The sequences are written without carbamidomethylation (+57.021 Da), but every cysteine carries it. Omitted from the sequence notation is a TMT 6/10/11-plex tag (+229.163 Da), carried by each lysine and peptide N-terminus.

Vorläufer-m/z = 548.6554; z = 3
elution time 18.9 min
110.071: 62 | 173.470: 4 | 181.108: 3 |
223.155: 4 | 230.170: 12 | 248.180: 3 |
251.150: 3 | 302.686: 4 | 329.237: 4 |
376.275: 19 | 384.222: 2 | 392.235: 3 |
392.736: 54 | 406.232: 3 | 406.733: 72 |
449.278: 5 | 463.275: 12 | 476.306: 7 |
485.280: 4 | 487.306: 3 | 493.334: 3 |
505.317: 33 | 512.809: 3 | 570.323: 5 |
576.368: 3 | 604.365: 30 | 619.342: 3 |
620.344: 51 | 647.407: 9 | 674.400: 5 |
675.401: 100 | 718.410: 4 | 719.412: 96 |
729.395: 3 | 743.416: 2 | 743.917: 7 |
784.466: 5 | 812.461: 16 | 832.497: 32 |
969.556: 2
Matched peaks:
ion	m/z
y1 +K	376.275
y2 +E	505.317
y3 +D	620.344
y4 +V	719.412
y5 +I	832.497
y6 +H	969.556
y6++	485.280
b1 +V	329.237
b2 +F	476.306
b3 +Q	604.365
b4 +A	675.401
b5 +H	812.461
b5++	406.733
b6++ +I	463.275
b7++ +V	512.809
b8++ +D	570.323
y2-H2O	487.306
a3	576.368
a4	647.407
a5	784.466
internal-HI-CO	223.155
internal-HI	251.150
imm H	110.071
whole tag	230.170
Candidate: VFQAHIVDEK [99%]
Elemental formula: C70[13C]8H124N16[15N]2O20; Calculated mass: 1642.9448 Da; Mass error: -0.3 ppm; Explained intensity: 85%; Backbone bonds with an ion: 9 of 9; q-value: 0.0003; Organism: Chaetomium thermophilum

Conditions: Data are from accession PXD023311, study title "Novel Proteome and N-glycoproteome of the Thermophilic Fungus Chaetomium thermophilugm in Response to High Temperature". Species of origin: Thermochaetoides thermophila. The sample: strain: CGMCC 3.17990; material: mycelium; medium: CCM medium; time: 3 days growth; temperature: 30, 50 and 55 °C mixed in one TMT set; fraction: 1. The proteins were cleaved with trypsin. The mass spectrometer used was Q Exactive Plus, with HCD as the fragmentation method.